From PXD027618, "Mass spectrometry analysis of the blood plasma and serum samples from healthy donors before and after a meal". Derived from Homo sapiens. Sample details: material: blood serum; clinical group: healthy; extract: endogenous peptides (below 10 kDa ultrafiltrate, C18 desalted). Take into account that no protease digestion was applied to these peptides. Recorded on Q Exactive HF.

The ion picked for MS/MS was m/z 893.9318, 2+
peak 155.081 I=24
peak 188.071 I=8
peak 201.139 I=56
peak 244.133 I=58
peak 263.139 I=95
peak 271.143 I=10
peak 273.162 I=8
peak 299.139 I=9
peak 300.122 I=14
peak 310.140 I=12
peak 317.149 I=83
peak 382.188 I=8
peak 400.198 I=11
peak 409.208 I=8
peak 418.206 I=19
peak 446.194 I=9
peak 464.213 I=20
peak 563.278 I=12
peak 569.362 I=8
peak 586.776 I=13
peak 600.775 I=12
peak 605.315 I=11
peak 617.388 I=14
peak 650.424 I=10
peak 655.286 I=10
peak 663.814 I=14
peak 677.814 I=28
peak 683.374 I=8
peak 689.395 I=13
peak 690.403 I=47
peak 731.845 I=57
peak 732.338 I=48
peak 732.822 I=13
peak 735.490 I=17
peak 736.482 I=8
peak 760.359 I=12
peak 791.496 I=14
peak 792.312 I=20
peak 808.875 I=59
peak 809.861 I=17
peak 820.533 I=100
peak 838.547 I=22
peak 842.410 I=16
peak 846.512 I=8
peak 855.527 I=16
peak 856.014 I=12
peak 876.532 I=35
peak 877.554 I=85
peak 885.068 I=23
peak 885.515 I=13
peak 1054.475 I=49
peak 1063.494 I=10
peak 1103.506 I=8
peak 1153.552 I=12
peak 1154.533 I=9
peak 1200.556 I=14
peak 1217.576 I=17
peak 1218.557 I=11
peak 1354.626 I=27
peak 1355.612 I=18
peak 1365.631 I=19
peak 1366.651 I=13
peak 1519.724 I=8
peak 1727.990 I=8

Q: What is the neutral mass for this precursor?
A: Using (m/z − 1.00728) × 2, the mass is 1785.849 Da.

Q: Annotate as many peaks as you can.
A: 263.139 (y2) | 808.875 (y15^2) | 731.845 (y13^2) | 1054.475 (y9) | 732.338 (y13^2 13C) | 464.213 (int PGPPD) | 1365.631 (y12) | 842.410 (y7) | 1366.651 (y12 13C) | 563.278 (y4) | 1153.552 (b12) | 310.140 (int PPD) | 760.359 (y14^2) | 400.198 (y3) | 655.286 (int PDHAAY) | 382.188 (y3-H2O) | 409.208 (int PPDV) | 1519.724 (y14)

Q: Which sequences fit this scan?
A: GLPGPPDVPDHAAYHPF, almost certain, 99%

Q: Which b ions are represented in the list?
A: b12.

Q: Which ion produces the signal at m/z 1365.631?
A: The peak at m/z 1365.631 comes from y12, that is, the last 12 residues (PDVPDHAAYHPF), charge 1+.

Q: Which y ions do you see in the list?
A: y2, y3, y4, y7, y9, y12, y13, y14 and y15.